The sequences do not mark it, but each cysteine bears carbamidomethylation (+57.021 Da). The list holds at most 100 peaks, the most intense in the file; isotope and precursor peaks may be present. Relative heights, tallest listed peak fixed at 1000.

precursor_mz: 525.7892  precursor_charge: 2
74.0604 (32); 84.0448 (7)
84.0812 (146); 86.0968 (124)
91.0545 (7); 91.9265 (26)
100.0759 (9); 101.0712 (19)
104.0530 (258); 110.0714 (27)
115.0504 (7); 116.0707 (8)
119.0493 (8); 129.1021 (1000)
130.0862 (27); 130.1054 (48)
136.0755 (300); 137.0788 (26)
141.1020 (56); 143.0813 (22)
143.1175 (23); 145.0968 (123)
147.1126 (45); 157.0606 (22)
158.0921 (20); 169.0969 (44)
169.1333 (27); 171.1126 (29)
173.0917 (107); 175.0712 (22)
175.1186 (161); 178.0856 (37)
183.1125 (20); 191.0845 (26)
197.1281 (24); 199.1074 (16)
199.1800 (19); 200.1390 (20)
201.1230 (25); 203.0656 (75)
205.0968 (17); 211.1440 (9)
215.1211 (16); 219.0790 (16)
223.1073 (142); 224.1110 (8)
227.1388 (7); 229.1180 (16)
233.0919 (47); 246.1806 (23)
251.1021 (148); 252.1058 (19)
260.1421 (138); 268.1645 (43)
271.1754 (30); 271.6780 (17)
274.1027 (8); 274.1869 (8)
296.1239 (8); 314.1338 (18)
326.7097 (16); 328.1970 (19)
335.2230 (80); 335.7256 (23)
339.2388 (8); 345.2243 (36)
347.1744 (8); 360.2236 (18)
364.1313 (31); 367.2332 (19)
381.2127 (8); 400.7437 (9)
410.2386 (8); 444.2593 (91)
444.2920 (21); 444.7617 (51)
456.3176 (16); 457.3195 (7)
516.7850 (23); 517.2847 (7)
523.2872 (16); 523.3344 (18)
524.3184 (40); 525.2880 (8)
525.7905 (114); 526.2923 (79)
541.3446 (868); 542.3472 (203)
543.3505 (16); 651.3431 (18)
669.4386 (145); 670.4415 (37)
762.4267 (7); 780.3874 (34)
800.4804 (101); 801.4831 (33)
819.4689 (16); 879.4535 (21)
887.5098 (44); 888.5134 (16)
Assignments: y1 175.1186; y2 274.1869; y3 345.2243; y4 444.2920; y5 541.3446; y5^2+ 271.1754; y6 669.4386; y6^2+ 335.2230; y7 800.4804; y7^2+ 400.7437; y8 887.5098; y8^2+ 444.2593; b2 251.1021; y1-NH3 158.0921; y3-NH3 328.1970; y6-NH3^2+ 326.7097; b2-H2O 233.0919; b3-H2O 364.1313; a2 223.1073; precursor-H2O^2+ 516.7850; precursor^2+ 525.7905; internal VA-CO 143.1175; internal PV-CO 169.1333; internal VA 171.1126; internal SM-CO 191.0845; internal PV 197.1281; internal SM 219.0790; internal MK 260.1421; internal PVA 268.1645; internal SMK 347.1744; internal PVAV 367.2332; imm. K-NH3 84.0812; imm. M 104.0530; imm. Y 136.0755; imm. Y M+1 137.0788; a2 M+1 224.1110; b2 M+1 252.1058; y5^2+ M+1 271.6780; y6^2+ M+1 335.7256; y8^2+ M+1 444.7617; precursor-H2O^2+ M+1 517.2847; precursor^2+ M+1 526.2923; y5 M+1 542.3472; y5 M+2 543.3505; y6 M+1 670.4415; y7 M+1 801.4831; y8 M+1 888.5134
ID: YSMKPVAVR (very strong, 99%)
Formula: C47H79N13O12S | Calculated mass: 1049.5692 Da | Intensity explained: 61% | Cleavages seen: 8 of 8 | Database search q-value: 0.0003 | Protein: Phosphoglycerate kinase (pgk, L7VTZ3) | Protein positions: 75-83 | Species: Thermoclostridium stercorarium | Measured neutral mass: 1049.564 Da | Order taken from the database: none

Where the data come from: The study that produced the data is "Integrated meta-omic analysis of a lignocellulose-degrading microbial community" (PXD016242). The sample: organism: SEM1b microbial consortium (Ruminiclostridium thermocellum, Coprothermobacter proteolyticus, Methanothermobacter thermautotrophicus and others); material: cells from culture; medium: spruce cellulose medium; time: 18 h. The enzyme used for digestion was trypsin. Fragmentation was carried out by HCD, with Q Exactive as the instrument.